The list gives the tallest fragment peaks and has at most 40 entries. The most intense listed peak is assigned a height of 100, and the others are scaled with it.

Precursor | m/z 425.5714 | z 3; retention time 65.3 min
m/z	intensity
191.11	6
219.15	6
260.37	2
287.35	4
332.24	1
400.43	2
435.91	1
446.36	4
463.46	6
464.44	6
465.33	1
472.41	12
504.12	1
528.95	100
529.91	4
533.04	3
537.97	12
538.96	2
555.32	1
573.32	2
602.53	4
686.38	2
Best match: AFIEKPELAEK (confidence 99%)
Elemental formula: C59H95N13O18
Precursor error: +0.4 ppm
Backbone bonds with an ion: 3 of 10
Species: Bdellovibrio bacteriovorus
Residues whose order the peaks leave open: E4-K11
Assignments: 472.41 -> y8++, 528.95 -> y9++, 602.53 -> y10++, 219.15 -> b2, 463.46 -> y8-H2O++, 191.11 -> a2

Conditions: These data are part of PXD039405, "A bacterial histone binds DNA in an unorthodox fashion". Experimental condition: organism: Bdellovibrio bacteriovorus; material: cells; extract: sucrose gradient top fraction (soluble cytosolic proteins); method: LTQ Orbitrap Velos, CID, 120 min stepped gradient. Digested with trypsin. Fragmentation: CID. Fragment tolerance: 0.5 m/z.